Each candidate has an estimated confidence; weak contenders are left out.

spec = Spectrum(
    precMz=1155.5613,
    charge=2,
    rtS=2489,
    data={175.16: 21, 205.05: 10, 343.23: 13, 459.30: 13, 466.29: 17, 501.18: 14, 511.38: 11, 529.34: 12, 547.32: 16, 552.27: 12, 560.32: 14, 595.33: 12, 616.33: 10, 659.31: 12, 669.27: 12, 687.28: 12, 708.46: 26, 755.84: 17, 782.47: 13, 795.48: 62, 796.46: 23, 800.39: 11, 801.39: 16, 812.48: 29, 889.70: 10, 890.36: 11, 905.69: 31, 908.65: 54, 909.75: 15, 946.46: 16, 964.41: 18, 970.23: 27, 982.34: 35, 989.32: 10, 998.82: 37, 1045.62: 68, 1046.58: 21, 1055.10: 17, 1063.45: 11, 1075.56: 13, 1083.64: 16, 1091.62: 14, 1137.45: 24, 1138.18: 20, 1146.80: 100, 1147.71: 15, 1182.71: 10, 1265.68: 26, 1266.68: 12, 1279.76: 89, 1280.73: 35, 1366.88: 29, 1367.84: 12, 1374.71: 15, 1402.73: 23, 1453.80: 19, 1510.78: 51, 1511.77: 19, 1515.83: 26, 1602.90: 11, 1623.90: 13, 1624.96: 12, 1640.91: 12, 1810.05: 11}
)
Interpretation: SGGLGEGELGSSPHHLSLEQYR
Est. probability: 0.99
Theoretical neutral mass: 2309.1036 Da; Intensity explained: 74%; Cleavages seen: 18 of 21; Species: Trypanosoma brucei; Precursor neutral mass: 2309.108 Da; Stretches of unproven order: S1-G2, G7-E8, Q20-Y21
Fragment annotation: 175.16 y1, 466.29 y3, 595.33 y4, 708.46 y5, 795.48 y6, 908.65 y7, 1045.62 y8, 1182.71 y9, 1279.76 y10, 1366.88 y11, 1453.80 y12, 1510.78 y13, 1623.90 y14, 812.48 y14^2+, 1810.05 y16, 905.69 y16^2+, 970.23 y17^2+, 998.82 y18^2+, 1055.10 y19^2+, 1083.64 y20^2+, 501.18 b6, 687.28 b8, 800.39 b9, 1265.68 b14, 1402.73 b15, 1515.83 b16, 1602.90 b17, 782.47 b9-H2O, 659.31 a8, 1374.71 a15, 1146.80 precursor-H2O^2+, 796.46 y6 M+1, 909.75 y7 M+1, 1046.58 y8 M+1, 1266.68 b14 M+1, 1280.73 y10 M+1, 1367.84 y11 M+1, 1511.77 y13 M+1, 1624.96 y14 M+1

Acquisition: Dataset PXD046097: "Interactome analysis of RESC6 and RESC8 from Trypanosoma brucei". The origin of the sample is Trypanosoma brucei. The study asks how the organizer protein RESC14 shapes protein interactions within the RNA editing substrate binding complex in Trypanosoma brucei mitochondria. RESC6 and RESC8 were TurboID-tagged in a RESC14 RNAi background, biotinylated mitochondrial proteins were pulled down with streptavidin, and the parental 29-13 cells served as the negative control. Recorded for this sample: strain: procyclic form 29-13; material: mitochondrial extract; extract: streptavidin pulldown of biotinylated proteins; genotype: RESC8-TurboID, RESC14 RNAi. Proteins were digested with trypsin. How were the spectra acquired? On Orbitrap Fusion Lumos, using HCD. Expect fragment mass errors of up to 0.5 m/z.